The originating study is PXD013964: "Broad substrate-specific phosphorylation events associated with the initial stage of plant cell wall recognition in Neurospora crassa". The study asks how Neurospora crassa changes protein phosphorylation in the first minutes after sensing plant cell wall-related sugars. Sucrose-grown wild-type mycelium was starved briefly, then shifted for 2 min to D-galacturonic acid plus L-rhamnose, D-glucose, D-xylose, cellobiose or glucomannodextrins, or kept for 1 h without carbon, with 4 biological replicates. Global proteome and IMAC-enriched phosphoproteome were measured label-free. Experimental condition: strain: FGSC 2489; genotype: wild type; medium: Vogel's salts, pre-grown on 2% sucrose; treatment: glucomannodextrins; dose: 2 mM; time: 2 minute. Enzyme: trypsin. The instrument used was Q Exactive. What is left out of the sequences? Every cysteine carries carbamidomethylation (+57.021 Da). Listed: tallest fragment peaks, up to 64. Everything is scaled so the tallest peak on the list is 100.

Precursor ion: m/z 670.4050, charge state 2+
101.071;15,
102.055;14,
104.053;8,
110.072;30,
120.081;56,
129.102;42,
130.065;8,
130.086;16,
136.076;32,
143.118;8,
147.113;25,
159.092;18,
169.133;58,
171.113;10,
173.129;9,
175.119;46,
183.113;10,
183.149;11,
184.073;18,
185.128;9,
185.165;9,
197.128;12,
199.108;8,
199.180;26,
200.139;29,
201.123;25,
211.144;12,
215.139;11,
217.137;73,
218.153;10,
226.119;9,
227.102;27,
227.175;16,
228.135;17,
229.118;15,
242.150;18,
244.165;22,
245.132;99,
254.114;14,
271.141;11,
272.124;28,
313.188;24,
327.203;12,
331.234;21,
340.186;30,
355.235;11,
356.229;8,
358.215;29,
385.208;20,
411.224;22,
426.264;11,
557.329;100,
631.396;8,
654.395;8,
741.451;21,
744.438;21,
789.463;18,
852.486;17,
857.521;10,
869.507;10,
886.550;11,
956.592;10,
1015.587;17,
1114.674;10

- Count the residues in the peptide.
  It has 12 residues.

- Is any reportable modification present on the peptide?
  The answer is no.

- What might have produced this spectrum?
  LMLLQAIPELAK [0.99]

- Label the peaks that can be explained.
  {"y1": 147.11, "y2": 218.15, "y3": 331.23, "y5": 557.33, "y7": 741.45, "y8": 869.51, "b2": 245.13, "b3": 358.22, "y1-H2O": 129.10, "y1-NH3": 130.09, "y2-H2O": 200.14, "y2-NH3": 201.12, "y8-NH3": 852.49, "a2": 217.14, "LQA internal": 313.19, "IPE internal": 340.19, "LLQ internal": 355.24, "AIPE internal": 411.22, "imm Q": 101.07, "imm E": 102.06, "imm M": 104.05}

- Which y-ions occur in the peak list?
  y1, y2, y3, y5, y7 and y8.

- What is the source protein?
  Ras-GAP domain-containing protein (NCU01642, Q7RWZ8), residues 667 to 678.